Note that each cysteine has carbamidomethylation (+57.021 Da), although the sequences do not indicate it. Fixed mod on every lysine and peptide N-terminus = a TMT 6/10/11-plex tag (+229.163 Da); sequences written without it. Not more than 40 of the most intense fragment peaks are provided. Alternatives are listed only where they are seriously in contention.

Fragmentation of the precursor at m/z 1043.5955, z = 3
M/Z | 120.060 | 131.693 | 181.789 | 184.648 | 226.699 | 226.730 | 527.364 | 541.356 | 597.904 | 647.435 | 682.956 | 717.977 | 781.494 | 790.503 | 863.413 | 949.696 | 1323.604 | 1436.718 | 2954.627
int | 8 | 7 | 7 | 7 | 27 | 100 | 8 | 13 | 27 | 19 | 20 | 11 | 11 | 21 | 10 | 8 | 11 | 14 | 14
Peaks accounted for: 863.413 (y7), 1323.604 (y11), 1436.718 (y12 +L), 541.356 (b6++), 597.904 (b7++ +I), 647.435 (b8++ +V), 682.956 (b9++ +A), 790.503 (b11++ +SQ), 2954.627 (b23), 717.977 (b10-NH3++), 781.494 (b11-H2O++)
Possible peptides:
- ALNKPVIVASQLLESMIEYPTPTR: probable, 90%
Mods: only the fixed ones
Calculated monoisotopic mass: 3127.7721 Da
Precursor error: -2.4 ppm
Intensity explained: 50%
Bond coverage: 9 of 23
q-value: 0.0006
Observed mass: 3127.765 Da
Residues whose order the peaks leave open: A1-V6, S10-Q11, E14-I17, E18-T23

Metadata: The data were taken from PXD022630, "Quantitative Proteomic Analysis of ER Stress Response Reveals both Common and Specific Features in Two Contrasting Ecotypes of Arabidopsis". The sample was sourced from Arabidopsis thaliana. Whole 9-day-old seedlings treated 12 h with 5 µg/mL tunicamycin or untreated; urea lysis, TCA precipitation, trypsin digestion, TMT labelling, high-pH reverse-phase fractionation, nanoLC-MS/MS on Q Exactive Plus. Sample details: material: whole seedlings. Enzyme: trypsin. The data were collected using HCD fragmentation.